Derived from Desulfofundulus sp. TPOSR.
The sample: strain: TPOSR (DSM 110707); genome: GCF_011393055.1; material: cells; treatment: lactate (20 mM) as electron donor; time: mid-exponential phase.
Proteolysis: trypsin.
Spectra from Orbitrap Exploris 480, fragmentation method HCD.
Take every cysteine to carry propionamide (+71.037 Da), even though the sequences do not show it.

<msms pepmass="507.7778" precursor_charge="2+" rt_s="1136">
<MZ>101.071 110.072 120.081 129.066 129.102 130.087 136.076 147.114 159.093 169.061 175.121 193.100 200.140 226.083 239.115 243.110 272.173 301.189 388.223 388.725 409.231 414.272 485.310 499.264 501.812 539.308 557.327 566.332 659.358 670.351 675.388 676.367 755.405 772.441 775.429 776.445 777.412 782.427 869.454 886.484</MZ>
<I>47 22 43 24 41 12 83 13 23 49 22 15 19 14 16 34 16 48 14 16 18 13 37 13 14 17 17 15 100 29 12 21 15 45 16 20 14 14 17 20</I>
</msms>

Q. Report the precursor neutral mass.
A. With 1.00728 as the proton mass, (m/z − 1.00728) × 2 = 1013.541 Da.

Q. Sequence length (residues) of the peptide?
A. Residues: 10.

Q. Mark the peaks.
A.
101.071 → a2
129.066 → b2
129.102 → y1-H2O
130.087 → y1-NH3
147.114 → y1
226.083 → b3-NH3
243.110 → b3
301.189 → y3
414.272 → y4
485.310 → y5
499.264 → p-NH3++
659.358 → y6
772.441 → y7
869.454 → y8-NH3
886.484 → y8

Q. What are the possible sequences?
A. GANLCAIGPK - very high

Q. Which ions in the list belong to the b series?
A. b2 and b3.